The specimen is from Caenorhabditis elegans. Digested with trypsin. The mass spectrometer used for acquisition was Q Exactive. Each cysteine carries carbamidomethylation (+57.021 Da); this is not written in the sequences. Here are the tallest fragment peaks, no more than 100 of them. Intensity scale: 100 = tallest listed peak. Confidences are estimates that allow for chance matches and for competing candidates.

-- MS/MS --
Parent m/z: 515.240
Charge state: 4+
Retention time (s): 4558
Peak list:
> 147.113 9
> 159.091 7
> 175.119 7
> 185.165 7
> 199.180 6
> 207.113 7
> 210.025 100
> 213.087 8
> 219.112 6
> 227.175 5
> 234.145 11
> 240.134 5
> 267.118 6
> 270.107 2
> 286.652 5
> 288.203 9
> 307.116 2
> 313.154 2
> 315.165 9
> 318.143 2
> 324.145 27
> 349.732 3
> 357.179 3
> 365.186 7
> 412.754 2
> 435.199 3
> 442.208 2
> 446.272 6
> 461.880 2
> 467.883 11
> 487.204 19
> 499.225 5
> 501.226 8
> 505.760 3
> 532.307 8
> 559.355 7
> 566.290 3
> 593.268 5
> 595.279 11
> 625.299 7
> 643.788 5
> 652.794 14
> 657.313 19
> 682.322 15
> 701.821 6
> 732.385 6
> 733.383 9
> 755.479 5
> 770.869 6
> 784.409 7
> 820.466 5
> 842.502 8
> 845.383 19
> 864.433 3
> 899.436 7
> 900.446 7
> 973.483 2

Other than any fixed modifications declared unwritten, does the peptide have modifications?
Nope.

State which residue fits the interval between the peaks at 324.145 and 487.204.
The residue mass of tyrosine (Y) is 163.063, which matches the gap of 163.059.

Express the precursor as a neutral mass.
The value is 2056.931 Da, the product of (m/z − 1.00728) and 4.

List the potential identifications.
1. WHYLGPDSEKYGPYMSK (99%)

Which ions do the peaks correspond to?
147.11 [y1], 159.09 [immonium W], 234.15 [y2], 270.11 [internal GPD], 313.15 [y5 2+], 318.14 [internal YGP], 324.15 [b2], 365.19 [y3], 435.20 [b7 2+], 467.88 [y12 3+], 487.20 [b3], 595.28 [y10 2+], 625.30 [y5], 643.79 [y11-H2O 2+], 652.79 [y11 2+], 657.31 [b5], 682.32 [y6], 845.38 [y7], 973.48 [y8]

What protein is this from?
Suppressor of aph-1 (sao-1, C6KRN1), residues 15 to 31.

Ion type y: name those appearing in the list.
y1, y2, y3, y5, y6, y7, y8, y10, y11 and y12.

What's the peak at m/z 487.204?
Assignment for m/z 487.204: b3, i.e. the first 3 residues (WHY), charge 1+.

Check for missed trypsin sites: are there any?
Yes: after K10 (1 in all).